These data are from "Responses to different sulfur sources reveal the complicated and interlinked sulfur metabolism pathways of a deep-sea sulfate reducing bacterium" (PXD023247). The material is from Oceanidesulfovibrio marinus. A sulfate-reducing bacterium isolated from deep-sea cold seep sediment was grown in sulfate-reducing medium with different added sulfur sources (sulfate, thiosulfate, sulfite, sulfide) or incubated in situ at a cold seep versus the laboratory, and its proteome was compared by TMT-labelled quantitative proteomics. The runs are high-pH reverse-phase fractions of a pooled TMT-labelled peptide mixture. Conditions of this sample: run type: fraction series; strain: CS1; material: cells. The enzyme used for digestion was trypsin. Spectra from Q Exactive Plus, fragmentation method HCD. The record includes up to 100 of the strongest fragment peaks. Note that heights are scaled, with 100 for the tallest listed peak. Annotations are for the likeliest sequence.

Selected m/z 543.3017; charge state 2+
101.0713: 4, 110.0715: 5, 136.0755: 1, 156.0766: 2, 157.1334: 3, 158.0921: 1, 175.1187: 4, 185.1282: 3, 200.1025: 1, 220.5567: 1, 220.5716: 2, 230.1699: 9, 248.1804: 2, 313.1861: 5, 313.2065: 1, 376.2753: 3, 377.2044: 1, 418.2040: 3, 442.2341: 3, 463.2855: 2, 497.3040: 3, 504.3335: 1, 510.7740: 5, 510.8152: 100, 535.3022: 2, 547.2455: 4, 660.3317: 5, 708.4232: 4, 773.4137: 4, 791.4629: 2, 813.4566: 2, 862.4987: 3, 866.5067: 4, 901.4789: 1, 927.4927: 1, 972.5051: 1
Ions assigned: y6 (660.3317), b3 (313.1861), y1 (175.1187), Imm-Q (101.0713), y5 (547.2455), y7 (773.4137), y4 (418.2040), y8-H2O²⁺ (442.2341), a2 (157.1334), b2 (185.1282), y8 (901.4789), y9 (972.5051), y1-NH3 (158.0921)
Best hit: IAQLLEGGER (prob. 0.99)
Modifications: none; Calculated mass: 1084.5877 Da; Error: +1.1 ppm; Source protein: XdhC family protein (DQK91_11385, A0A6P1ZHF5); Stretches of unproven order: G7-E9